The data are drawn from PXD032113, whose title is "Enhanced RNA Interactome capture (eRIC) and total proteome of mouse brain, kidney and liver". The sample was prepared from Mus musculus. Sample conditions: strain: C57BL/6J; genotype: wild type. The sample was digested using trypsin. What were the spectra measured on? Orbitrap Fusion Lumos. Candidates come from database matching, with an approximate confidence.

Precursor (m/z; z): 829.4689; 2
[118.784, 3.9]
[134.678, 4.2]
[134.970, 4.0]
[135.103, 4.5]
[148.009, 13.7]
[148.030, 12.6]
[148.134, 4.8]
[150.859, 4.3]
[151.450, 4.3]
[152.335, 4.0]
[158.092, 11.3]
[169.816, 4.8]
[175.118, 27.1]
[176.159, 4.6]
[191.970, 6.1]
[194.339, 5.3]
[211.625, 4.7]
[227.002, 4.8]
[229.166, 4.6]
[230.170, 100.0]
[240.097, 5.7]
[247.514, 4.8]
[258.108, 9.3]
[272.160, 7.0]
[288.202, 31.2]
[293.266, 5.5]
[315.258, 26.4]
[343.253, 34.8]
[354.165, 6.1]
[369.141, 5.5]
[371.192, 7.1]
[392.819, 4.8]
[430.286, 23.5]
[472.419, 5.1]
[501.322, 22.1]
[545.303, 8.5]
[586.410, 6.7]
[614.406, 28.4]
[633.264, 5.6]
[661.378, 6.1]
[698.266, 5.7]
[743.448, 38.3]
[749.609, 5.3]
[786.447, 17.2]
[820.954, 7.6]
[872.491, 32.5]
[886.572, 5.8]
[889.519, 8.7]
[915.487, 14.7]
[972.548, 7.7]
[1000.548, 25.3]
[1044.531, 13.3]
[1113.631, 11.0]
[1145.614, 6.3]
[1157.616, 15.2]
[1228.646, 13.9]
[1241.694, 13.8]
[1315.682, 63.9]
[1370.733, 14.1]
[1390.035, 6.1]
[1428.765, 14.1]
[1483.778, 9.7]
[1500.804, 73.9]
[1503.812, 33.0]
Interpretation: (+229.16)-ISAEADVELNLVR
Confidence: 95%
Elemental formula: C69[13C]4H125N18[15N]O24
Mass error: -1.0 ppm
Intensity explained: 47%
Backbone bonds with an ion: 7 of 12
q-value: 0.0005
Protein: GATOR1 complex protein NPRL2 (Nprl2, Q9WUE4)
Protein's organism: Mus musculus
Order not fixed by the main ion series: E4-V7, N10-V12
Explained peaks: 175.118 y1+, 614.406 y5+, 743.448 y6+, 1228.646 y11+, 1315.682 y12+, 343.253 b1+, 430.286 b2+, 501.322 b3+, 915.487 b7+, 1044.531 b8+, 1157.616 b9+, 158.092 y1-NH3+, 315.258 a1+, 820.954 precursor-NH3++, 230.170 intact tag